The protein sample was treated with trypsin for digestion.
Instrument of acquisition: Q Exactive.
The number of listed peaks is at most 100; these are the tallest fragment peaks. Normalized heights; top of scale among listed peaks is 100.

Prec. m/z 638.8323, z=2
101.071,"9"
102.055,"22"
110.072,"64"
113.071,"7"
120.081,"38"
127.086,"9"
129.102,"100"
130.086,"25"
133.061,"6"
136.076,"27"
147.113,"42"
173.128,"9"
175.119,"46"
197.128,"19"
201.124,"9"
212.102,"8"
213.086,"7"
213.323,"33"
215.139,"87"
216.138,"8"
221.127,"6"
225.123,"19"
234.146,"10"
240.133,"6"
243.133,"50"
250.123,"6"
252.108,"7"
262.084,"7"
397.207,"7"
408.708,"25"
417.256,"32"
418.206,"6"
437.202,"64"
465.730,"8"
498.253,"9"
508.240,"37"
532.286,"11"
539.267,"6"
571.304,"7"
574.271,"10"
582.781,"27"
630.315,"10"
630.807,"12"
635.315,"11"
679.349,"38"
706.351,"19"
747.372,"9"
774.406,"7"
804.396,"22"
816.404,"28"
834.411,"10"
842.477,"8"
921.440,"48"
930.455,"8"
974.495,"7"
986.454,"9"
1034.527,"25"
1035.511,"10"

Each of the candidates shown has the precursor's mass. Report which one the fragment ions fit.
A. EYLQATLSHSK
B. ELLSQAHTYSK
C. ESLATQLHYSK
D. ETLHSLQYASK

B, i.e. ELLSQAHTYSK. The number of matched b and y ions is 3 for A, 11 for B, 4 for C and 2 for D.

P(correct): 0.99
Annotation:
129.102 y1-H2O
215.139 a2
110.072 immonium H
243.133 b2
921.440 y8
147.113 y1
816.404 y7-H2O
136.076 immonium Y
408.708 y7-H2O++
1034.527 y9
130.086 y1-NH3
102.055 a1
225.123 b2-H2O
706.351 y6
635.315 y5
234.146 y2
834.411 y7
630.315 p-NH3++
498.253 y4
101.071 immonium Q
216.138 y2-H2O
397.207 y3
571.304 b5
Looks chimeric with: LSFNHFDKNR (2+), giving y1 175.119, b2 201.124, y3 417.256, y4 532.286, y5 679.349, y7 930.455